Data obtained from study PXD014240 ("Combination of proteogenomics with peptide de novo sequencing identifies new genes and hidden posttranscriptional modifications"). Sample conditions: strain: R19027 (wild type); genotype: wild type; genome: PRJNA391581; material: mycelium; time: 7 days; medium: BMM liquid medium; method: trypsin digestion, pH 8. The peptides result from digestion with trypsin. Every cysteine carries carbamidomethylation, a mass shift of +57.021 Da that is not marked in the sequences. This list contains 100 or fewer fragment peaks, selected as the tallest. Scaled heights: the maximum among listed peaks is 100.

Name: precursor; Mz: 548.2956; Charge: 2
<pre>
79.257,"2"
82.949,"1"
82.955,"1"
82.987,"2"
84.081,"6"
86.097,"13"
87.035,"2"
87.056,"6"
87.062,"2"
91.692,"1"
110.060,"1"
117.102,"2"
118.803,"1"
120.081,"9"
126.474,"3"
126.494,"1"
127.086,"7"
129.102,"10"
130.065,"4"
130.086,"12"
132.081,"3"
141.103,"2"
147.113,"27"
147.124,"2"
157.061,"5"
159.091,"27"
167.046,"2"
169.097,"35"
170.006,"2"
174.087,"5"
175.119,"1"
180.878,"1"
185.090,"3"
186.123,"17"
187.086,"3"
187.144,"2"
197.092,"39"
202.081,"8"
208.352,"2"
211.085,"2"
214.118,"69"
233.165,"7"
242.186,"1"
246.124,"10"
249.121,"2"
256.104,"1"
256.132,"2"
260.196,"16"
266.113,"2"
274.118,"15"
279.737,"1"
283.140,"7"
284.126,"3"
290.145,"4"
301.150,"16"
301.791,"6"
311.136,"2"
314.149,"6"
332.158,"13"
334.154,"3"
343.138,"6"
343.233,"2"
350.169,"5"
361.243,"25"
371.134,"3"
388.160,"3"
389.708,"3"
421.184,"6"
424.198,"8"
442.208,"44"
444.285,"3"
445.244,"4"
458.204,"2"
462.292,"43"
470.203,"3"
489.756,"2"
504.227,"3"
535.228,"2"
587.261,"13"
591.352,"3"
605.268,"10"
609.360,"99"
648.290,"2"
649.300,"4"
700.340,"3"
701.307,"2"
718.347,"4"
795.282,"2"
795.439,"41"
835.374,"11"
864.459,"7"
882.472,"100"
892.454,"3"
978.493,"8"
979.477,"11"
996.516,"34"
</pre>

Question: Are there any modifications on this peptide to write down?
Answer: No reportable modification.

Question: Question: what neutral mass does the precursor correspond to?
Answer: A neutral mass of 1094.577 Da follows from (m/z − 1.00728) × 2.

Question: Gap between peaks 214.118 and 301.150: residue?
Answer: The two peaks differ by 87.032; this matches serine (S), residue mass 87.032.

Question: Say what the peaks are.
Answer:
ion	m/z
y_1 +K	147.11
y_2 +I	260.20
y_3 +T	361.24
y_4 +T	462.29
y_5 +F	609.36
y_6 +W	795.44
y_7 +S	882.47
y_8 +N	996.52
b_2 +VN	214.12
b_3 +S	301.15
y_1-18	129.10
y_1-17	130.09
y_2-18	242.19
y_3-18	343.23
y_4-18	444.29
y_5-18	591.35
y_6-17^2	389.71
y_7-18	864.46
y_8-18	978.49
y_8-17	979.48
y_8-18^2	489.76
b_2-17	197.09
b_3-18	283.14
b_3-17	284.13
b_4-17	470.20
a_2	186.12
int. NS-28	174.09
int. NS	202.08
int. SW-28	246.12
int. FT	249.12
int. SW	274.12
int. FTT-18	332.16
int. WF	334.15
int. FTT	350.17
int. NSW	388.16
int. SWF	421.18
int. NSWF	535.23
immonium K-17	84.08
immonium L/I	86.10
immonium N	87.06
immonium F	120.08
immonium W	159.09

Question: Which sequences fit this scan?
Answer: {"VNSWFTTIK": 0.99}

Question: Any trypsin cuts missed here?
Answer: None were missed.

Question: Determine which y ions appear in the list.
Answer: y1, y2, y3, y4, y5, y6, y7 and y8.